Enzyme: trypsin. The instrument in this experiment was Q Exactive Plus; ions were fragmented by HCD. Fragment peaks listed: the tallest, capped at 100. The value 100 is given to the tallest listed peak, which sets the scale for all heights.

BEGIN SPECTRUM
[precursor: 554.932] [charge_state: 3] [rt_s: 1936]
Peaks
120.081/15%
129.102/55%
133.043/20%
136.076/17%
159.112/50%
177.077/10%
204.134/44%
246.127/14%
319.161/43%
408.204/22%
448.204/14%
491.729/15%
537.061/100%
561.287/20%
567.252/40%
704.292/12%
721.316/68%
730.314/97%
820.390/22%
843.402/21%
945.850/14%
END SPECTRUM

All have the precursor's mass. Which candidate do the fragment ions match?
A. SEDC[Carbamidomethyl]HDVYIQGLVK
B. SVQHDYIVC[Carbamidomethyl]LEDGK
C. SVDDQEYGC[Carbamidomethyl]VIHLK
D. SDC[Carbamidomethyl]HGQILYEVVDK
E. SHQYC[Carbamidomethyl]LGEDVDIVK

Answer: B
b and y ions with a match: 0 for A, 9 for B, 0 for C, 0 for D and 0 for E.

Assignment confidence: near certain
Peak annotations: 129.10: y1-H2O, 133.04: C(cam) immonium, 136.08: Y immonium, 159.11: a2, 204.13: y2, 319.16: y3, 448.20: y4, 561.29: y5, 567.25: b5, 704.29: y6-NH3, 721.32: y6, 730.31: b6, 820.39: y7, 843.40: b7